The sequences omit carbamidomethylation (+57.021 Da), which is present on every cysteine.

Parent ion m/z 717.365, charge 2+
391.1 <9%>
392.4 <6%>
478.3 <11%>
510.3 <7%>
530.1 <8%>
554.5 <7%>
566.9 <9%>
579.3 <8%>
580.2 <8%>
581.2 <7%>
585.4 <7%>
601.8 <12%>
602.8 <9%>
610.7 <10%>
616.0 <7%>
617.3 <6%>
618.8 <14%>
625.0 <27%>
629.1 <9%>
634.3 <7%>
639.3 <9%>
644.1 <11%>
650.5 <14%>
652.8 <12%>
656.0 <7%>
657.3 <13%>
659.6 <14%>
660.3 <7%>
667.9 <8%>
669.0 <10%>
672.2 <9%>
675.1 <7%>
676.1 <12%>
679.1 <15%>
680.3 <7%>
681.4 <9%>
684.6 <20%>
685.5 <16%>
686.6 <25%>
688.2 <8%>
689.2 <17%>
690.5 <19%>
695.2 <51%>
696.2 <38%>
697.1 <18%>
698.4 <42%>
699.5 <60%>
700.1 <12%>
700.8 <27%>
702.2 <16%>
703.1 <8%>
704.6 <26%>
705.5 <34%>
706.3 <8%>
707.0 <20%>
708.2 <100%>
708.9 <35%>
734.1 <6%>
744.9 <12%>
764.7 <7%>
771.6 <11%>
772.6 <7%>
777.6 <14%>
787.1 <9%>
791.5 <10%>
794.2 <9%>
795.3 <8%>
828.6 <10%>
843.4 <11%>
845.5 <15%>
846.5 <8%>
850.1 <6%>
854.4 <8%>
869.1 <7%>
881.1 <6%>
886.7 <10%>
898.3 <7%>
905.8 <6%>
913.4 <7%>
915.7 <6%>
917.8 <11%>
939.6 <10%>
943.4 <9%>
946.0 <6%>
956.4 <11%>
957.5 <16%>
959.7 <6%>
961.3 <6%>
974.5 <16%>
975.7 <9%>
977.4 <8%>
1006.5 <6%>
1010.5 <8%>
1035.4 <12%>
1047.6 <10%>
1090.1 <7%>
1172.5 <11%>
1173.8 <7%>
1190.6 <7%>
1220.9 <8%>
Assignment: ALTLEEDAISM[+15.9949]PK
Estimated probability: 0.98
Could also be: -
Mods: oxidation on M11 | Elemental formula: C61H104N14O23S | Monoisotopic mass: 1432.7119 Da | Matched intensity: 16% | Bonds covered: 6 of 12 | Order not fixed by the main ion series: A1-L4, D7-A8, P12-K13
Fragment ions: 391.1 y3, 478.3 y4, 777.6 y7, 1035.4 y9, 657.3 b6, 843.4 b8, 956.4 b9, 1190.6 b11, 510.3 b5-18, 639.3 b6-18, 1172.5 b11-18, 708.2 parent-18^2

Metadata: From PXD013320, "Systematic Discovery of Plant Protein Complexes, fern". organism=Ceratopteris richardii. Experimental condition: run type: fraction series; material: frond extract; extract: native extract, size exclusion chromatography. Digestion: trypsin. These spectra were measured on Orbitrap Fusion. The fragment scans are low resolution (about ±0.5 m/z).